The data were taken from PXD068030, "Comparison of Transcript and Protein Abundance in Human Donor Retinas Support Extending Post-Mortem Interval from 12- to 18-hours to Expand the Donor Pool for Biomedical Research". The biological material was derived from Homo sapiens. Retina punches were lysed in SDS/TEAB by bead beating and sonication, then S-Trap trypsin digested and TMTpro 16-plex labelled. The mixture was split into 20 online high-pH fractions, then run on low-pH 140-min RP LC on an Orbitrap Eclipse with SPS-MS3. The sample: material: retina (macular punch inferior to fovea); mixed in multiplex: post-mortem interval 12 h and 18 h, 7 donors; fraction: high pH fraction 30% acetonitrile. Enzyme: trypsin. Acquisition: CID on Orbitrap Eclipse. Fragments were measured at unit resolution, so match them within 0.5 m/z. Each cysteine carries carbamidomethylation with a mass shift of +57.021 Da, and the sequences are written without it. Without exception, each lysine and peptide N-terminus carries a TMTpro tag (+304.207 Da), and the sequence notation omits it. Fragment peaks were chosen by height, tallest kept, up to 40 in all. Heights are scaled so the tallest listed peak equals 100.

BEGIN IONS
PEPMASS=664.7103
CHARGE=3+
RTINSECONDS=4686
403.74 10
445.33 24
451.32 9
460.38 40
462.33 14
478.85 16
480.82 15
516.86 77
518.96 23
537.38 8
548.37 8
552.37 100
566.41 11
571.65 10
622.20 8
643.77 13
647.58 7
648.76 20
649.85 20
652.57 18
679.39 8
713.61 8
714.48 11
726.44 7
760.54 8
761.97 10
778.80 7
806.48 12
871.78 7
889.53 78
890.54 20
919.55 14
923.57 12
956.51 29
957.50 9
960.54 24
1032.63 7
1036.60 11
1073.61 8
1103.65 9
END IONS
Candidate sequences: {"SVTDVIIAPLCTSVGR": 0.90}
Molecular formula: C80[13C]7H151N21[15N]2O27S | Monoisotopic mass: 1991.1046 Da | Share of listed intensity explained: 61% | Backbone bonds with an ion: 5 of 15 | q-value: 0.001 | Protein: Caveolin-2 (CAV2, P51636) | Protein positions: 135-150
Fragment assignments: {"y(8)": 889.53, "y(8)++": 445.33, "y(9) +A": 960.54, "y(9)++": 480.82, "y(10) +I": 1073.61, "y(10)++": 537.38, "y(12)++ +VI": 643.77, "b(5)": 806.48, "b(6) +I": 919.55, "b(6)++": 460.38, "b(7) +I": 1032.63, "b(7)++": 516.86, "b(8) +A": 1103.65, "b(8)++": 552.37, "y(6) or a(4)": 679.39, "y(8) isotope": 890.54}